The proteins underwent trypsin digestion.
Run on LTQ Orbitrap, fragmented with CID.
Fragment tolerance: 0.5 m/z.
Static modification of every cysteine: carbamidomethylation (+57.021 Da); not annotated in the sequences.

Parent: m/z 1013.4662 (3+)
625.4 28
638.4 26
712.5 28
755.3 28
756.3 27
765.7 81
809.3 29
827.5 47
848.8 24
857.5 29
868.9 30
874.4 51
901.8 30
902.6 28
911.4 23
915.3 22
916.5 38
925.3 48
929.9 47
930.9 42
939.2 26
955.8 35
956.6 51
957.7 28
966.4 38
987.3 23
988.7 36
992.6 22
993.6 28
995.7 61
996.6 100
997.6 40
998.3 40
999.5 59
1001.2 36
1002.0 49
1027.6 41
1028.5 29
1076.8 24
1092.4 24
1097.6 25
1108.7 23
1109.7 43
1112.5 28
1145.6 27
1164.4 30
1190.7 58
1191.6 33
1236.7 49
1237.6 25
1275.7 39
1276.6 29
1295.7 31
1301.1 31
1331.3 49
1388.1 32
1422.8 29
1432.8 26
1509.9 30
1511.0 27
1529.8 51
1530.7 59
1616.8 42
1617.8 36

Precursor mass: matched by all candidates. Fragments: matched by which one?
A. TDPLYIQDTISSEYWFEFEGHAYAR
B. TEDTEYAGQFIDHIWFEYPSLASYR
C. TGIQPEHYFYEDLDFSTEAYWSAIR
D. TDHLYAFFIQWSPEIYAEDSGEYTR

Best fit: D
In terms of matched b and y ions, the counts are 2 for A, 3 for B, 4 for C and 22 for D.

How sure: 0.99
Matched peaks: y5 at 625.4, y6 at 712.5, b12 2+ at 755.3, y13 2+ at 765.7, y14 2+ at 809.3, y7 at 827.5, b15 2+ at 925.3, y8 at 956.6, y8 iso1 at 957.7, b8 at 995.7, y9 at 1027.6, y9 iso1 at 1028.5, b18-H2O 2+ at 1097.6, b9 at 1108.7, b19 2+ at 1164.4, y10 at 1190.7, y10 iso1 at 1191.6, b22 2+ at 1301.1, b11 at 1422.8, y12 at 1432.8, b12 at 1509.9, b12 iso1 at 1511.0, y13 at 1529.8, y13 iso1 at 1530.7, y14 at 1616.8, y14 iso1 at 1617.8